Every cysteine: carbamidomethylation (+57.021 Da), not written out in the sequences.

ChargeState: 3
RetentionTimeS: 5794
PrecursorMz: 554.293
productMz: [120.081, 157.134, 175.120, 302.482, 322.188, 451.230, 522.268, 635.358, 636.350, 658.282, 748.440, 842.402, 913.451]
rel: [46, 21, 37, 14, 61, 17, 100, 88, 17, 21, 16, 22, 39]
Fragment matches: y1 175.120, y2 322.188, y3 451.230, y4 522.268, y5 635.358, y6 748.440, b5 658.282, b7 842.402, b8 913.451, Imm-F 120.081
Interpretation: EQRDEIAALIAEFR
How sure: confident, 99%
Mods: none
Molecular formula: C72H117N21O24
Order taken from the database: E1-E5, I6-A7

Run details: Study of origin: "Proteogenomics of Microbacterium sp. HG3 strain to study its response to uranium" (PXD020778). Sample species: Microbacterium sp. The study examines the proteome of Microbacterium sp. HG3 exposed to 10 µM uranyl nitrate compared with unexposed control cultures. Samples were taken 30 min, 4 h and 24 h after exposure, and spectra were searched against a protein database derived from the strain's complete genome. Experimental condition: strain: HG3. Digest: trypsin. These spectra were measured on Q Exactive HF.